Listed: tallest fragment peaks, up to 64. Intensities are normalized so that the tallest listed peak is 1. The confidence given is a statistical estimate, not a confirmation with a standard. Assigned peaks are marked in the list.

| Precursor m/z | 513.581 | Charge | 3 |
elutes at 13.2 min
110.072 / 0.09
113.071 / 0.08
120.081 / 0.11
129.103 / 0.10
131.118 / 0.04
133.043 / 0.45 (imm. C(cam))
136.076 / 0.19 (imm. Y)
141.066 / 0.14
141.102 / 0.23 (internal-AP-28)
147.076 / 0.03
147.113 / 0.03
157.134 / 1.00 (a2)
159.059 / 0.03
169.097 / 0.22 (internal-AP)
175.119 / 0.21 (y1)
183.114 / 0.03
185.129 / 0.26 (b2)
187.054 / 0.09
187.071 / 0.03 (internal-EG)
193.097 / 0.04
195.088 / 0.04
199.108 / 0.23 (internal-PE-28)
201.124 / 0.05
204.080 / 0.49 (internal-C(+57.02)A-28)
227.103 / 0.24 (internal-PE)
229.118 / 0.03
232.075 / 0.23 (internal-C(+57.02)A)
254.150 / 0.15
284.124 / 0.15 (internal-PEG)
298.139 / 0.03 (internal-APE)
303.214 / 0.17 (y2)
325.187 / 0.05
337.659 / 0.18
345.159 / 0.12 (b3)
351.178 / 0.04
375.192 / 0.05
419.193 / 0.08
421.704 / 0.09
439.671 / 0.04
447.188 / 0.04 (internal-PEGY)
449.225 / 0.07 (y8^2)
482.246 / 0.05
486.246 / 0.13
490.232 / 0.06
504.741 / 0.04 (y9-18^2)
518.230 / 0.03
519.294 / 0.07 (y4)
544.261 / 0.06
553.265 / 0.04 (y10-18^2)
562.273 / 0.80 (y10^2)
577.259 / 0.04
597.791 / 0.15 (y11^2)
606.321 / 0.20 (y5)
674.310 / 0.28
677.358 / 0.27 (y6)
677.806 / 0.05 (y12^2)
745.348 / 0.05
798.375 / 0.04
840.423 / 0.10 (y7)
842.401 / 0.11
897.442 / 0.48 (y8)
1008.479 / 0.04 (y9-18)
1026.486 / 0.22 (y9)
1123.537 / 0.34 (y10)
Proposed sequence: ALC(+57.02)APEGYASSEKR 0.99
Modified residues: carbamidomethylation on C3 | Calculated mass: 1537.7195 Da | Bonds covered: 11 of 13 | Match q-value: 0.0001 | From protein: Lipoprotein (MXAN_4425, Q1D427) | Location: 95-108 | Residues whose order the peaks leave open: A1-L2, S11-E12

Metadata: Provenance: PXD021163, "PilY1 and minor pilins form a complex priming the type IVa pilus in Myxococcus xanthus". Biological source: Myxococcus xanthus DK 1622. Sample details: strain: DK1622 derivative. The digestion used trypsin. The measurements were made on Q Exactive.